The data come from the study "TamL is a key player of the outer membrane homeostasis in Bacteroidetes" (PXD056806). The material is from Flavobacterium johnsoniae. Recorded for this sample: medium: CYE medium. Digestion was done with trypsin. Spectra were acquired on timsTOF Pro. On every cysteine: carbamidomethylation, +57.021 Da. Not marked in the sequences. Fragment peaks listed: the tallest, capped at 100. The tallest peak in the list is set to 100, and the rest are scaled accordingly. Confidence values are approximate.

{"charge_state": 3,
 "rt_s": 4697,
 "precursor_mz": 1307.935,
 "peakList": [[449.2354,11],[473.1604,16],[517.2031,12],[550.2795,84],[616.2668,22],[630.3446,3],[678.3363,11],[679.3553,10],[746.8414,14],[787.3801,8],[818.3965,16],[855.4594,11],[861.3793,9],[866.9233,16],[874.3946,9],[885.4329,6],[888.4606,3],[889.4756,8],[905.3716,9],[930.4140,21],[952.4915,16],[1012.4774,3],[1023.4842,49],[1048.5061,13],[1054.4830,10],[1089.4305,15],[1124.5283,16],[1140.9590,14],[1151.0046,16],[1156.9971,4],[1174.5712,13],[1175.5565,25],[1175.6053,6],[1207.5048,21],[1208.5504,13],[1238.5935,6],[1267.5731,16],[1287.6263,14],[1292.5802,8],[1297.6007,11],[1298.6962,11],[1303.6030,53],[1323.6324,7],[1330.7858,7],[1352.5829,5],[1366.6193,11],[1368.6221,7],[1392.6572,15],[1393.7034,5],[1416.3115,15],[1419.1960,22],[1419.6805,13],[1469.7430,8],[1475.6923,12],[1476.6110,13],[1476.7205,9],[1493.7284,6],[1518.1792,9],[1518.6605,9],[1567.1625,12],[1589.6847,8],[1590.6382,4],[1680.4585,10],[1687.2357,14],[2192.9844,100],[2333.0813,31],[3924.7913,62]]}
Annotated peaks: 449.2354 y(4); 517.2031 b(5); 550.2795 y(5); 616.2668 b(6); 678.3363 y(6); 1023.4842 y(18)(2+); 1174.5712 y(11); 1287.6263 y(23)(2+); 1303.6030 y(12)-H2O; 1392.6572 y(13); 1475.6923 y(14)-H2O; 1476.6110 b(14); 1476.7205 y(14)-NH3; 1493.7284 y(14); 1589.6847 b(15); 2333.0813 y(21)
ID: GGWSEVGNDADPYQLSTVYNFQTAFDGNPIQTSSQK
Posterior probability: 90%
Molecular formula: C172H249N45O61 | Share of listed intensity explained: 34% | Neutral mass: 3920.783 Da